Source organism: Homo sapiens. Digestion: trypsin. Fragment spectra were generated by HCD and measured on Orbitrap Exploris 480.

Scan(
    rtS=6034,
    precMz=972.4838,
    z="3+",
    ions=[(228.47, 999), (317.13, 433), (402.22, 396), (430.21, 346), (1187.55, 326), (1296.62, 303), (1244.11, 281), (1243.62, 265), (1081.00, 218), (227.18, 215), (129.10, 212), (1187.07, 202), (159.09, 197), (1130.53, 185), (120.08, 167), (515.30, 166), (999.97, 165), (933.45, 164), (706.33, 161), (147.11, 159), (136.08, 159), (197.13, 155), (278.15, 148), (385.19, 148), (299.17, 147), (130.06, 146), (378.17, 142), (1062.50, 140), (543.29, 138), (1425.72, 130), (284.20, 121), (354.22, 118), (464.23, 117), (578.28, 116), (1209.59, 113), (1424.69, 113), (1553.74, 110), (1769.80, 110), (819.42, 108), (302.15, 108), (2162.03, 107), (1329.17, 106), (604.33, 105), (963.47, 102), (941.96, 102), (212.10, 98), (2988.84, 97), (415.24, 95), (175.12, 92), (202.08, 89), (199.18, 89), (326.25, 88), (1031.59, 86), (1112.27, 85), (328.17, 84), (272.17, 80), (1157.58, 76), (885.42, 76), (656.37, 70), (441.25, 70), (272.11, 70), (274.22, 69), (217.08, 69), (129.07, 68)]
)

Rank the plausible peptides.
GAMGIILVYDITDEKSFENIQNWMK
Estimated probability: 0.99
Not ruled out: nothing close

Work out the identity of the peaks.
- immonium F, 120.08
- b2, 129.07
- y1-H2O, 129.10
- immonium Y, 136.08
- y1, 147.11
- immonium W, 159.09
- int II-CO, 199.18
- int TD, 217.08
- int II, 227.18
- y2, 278.15
- int GII, 284.20
- int MGI, 302.15
- b4, 317.13
- int VYD, 378.17
- a5, 402.22
- int MGII, 415.24
- b5, 430.21
- y3, 464.23
- a6, 515.30
- b6, 543.29
- y4, 578.28
- b7, 656.37
- y5, 706.33
- y6, 819.42
- y14++, 885.42
- y7, 933.45
- y15++, 941.96
- y8, 1062.50
- y17++, 1081.00
- y18++, 1130.53
- y19++, 1187.07
- y9, 1209.59
- y20++, 1243.62
- y10, 1296.62
- y11, 1424.69
- y12, 1553.74
- y14, 1769.80

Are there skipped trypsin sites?
Yes, 1; the enzyme did not cut after K15.

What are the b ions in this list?
b2, b4, b5, b6 and b7.

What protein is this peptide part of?
Ras-related protein Rab-13 (RAB13, P51153), residues 80 to 104.

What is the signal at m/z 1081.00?
For m/z 1081.00, the assignment is y17++: the last 17 residues (YDITDEKSFENIQNWMK), charge 2+.